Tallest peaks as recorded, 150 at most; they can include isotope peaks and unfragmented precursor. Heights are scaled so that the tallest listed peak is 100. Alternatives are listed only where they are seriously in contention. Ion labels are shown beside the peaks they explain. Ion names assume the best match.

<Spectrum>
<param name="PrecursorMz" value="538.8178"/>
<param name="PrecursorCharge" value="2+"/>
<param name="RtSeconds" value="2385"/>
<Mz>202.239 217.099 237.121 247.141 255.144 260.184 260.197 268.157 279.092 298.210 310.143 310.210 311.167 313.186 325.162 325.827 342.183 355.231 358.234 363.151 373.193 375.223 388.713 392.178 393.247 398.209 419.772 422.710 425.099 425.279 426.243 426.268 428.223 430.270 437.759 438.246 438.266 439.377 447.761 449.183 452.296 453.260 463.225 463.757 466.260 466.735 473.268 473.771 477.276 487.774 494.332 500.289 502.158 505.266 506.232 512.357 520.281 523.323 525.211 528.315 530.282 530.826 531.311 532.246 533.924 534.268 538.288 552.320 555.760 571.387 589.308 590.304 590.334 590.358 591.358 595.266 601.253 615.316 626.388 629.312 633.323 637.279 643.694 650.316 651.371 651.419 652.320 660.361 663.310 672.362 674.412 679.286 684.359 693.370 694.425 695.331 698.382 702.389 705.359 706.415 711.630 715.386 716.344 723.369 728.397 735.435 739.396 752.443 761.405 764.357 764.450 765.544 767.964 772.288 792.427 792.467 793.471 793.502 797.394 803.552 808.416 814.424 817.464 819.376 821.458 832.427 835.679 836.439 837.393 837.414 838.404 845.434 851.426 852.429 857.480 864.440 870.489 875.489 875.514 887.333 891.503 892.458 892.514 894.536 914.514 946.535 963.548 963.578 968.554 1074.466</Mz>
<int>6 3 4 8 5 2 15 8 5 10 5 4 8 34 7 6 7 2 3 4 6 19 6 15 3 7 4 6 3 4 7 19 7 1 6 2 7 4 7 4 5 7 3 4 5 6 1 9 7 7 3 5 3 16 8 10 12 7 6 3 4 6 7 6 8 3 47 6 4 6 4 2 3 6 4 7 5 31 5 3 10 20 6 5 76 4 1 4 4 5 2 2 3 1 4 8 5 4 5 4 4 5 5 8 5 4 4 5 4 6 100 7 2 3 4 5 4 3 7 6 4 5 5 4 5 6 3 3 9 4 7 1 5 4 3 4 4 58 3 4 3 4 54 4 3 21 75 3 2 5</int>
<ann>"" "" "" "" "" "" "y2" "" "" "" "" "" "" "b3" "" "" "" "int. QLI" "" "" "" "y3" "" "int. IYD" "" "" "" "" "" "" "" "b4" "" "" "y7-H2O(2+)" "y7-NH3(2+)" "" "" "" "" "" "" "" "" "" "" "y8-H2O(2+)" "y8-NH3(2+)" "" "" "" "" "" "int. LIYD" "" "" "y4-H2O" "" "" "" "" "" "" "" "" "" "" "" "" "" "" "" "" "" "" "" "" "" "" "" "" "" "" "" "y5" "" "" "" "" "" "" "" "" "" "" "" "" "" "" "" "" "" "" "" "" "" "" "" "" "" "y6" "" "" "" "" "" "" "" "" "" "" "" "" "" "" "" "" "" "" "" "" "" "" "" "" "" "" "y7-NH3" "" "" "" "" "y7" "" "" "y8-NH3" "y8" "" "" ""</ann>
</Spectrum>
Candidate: LAQLIYDLK - firm, 99%
Monoisotopic mass: 1075.6277 Da
Precursor mass error: -6.2 ppm
Intensity explained: 42%
Cleavages seen: 6 of 8
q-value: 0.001
Protein match: Glutamate synthase [NADPH] large chain (gltB, A0A0H3CDU5)
Position in protein: 1009-1017
Organism: Caulobacter vibrioides
Measured neutral mass: 1075.621 Da
Cleavage: one end was not made by the enzyme
Order not shown by the fragments: I5-Y6, L8-K9

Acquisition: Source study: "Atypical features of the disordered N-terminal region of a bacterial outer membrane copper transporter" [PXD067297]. The sample material stems from Caulobacter vibrioides NA1000. Sample details: strain: NA1000; medium: PYE. Cleaved with trypsin. These spectra were measured on timsTOF Pro.